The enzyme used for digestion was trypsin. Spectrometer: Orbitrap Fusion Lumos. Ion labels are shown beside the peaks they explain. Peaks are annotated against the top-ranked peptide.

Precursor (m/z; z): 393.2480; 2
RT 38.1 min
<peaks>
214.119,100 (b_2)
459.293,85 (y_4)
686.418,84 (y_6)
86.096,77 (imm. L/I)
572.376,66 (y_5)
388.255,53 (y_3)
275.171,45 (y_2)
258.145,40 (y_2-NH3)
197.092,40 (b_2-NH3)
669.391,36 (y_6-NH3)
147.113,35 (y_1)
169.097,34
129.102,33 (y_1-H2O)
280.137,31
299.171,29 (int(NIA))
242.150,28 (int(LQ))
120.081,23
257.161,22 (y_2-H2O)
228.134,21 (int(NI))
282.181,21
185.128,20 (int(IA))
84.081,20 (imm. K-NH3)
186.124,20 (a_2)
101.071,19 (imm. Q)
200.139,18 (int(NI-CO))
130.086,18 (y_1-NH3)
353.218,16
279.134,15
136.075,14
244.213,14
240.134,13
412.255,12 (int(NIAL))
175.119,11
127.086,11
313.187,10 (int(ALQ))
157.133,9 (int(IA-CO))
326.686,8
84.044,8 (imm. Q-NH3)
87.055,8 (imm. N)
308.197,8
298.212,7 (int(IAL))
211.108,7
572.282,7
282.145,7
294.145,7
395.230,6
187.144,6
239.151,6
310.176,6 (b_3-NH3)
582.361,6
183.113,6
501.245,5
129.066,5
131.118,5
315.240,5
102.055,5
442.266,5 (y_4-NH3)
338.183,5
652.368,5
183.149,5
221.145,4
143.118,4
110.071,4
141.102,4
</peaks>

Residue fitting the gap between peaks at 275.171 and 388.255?
The gap equals 113.084 and corresponds to leucine or isoleucine (L/I), which has a residue mass of 113.084.

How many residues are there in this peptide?
Length: 7 residues.

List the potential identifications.
VNIALQK (99%)

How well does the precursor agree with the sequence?
Computed m/z 393.2476, giving +1.0 ppm error.